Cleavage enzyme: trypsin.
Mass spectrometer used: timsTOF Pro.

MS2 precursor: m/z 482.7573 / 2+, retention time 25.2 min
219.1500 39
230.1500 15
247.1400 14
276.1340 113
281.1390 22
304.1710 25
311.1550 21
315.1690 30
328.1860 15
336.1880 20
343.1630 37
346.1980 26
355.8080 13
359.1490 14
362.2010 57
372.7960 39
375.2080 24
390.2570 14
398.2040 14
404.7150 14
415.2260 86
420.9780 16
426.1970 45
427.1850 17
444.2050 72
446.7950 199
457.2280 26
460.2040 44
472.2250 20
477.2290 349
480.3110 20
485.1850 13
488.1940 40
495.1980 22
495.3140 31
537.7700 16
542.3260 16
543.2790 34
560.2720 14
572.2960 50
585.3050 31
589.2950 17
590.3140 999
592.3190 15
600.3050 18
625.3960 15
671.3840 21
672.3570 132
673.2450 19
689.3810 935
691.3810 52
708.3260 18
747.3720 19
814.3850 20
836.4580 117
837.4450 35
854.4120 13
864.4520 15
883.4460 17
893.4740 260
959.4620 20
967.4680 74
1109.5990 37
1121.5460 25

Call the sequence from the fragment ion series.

The precursor has m/z 482.7573 and charge 2+, which gives a neutral mass of 963.500 Da.

y ions: C-terminus first, starting mass water plus a proton (19.018):
y 362.2010: +343.1832 = residues not identified by this step
y 477.2290: +115.0280 = D
y 590.3140: +113.0850 = L/I
y 689.3810: +99.0670 = V
y 836.4580: +147.0770 = F
y 893.4740: +57.0160 = G
How far from the last y ion to MH+? 71.03 = A

b-ion series, N-terminus onward, starting at 1.007 (a proton):
b 276.1340: +275.1267 = maybe F + Q, or K + M(+15.99); order not shown
b 375.2080: +99.0740 = V

These steps get as far as AGFVLD[343.1832 Da], leaving the gaps open. Each L may be isoleucine.

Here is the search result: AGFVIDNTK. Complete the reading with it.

- NTK: calculated 343.186, observed 343.1832
Calculated mass 963.503 Da; observed 963.500 Da.

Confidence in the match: 99%
Peaks accounted for: 362.20 (y3), 477.23 (y4), 590.31 (y5), 689.38 (y6), 836.46 (y7), 893.47 (y8), 276.13 (b3), 375.21 (b4), 230.15 (y2-H2O), 460.20 (y4-NH3), 572.30 (y5-H2O), 672.36 (y6-NH3), 336.19 (y6-H2O++), 585.31 (b6-H2O), 328.19 (int. VID), 343.16 (int. IDN), 444.21 (int. IDNT)